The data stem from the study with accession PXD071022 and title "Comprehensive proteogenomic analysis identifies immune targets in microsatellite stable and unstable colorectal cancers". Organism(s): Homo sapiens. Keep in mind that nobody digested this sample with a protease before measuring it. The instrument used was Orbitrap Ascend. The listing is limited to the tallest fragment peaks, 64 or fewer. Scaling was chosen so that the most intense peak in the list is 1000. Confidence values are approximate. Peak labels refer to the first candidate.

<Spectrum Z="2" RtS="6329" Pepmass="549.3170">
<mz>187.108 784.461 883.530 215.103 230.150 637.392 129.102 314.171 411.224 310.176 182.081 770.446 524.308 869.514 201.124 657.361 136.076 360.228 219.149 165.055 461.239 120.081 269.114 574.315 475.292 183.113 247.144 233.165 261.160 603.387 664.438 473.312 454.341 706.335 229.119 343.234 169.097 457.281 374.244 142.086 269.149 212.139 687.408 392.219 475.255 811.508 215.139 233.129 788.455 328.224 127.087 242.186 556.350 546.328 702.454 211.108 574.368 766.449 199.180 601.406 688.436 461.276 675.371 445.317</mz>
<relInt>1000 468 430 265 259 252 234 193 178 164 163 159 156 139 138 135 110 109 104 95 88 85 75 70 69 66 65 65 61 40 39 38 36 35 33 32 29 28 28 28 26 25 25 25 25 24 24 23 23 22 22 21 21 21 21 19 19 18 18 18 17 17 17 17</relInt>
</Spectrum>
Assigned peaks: imm F at 120.081, imm Y at 136.076, y1 at 182.081, a2 at 187.108, int. TK-H2O at 212.139, b2 at 215.103, int. IT at 215.139, int. VF-CO at 219.149, int. TK at 230.150, int. FL-CO at 233.165, int. VF at 247.144, int. FL at 261.160, y2 at 310.176, b3 at 314.171, int. LIT at 328.224, int. ITK at 343.234, int. VFL at 360.228, int. FLI at 374.244, y3 at 411.224, b4 at 461.239, int. VFLI at 473.312, int. FLIT at 475.292, y4 at 524.308, y5 at 637.392, b6 at 687.408, y6-H2O at 766.449, b7-H2O at 770.446, y6 at 784.461, b7 at 788.455, y7 at 883.530
Peptide: DVVFLITKY, 99%
PTMs: none
Calculated monoisotopic mass: 1096.6168 Da
Error: +2.4 ppm
From protein: Clathrin heavy chain 1 (CLTC, Q00610)
Taxon: Homo sapiens
Stretches of unproven order: D1-V2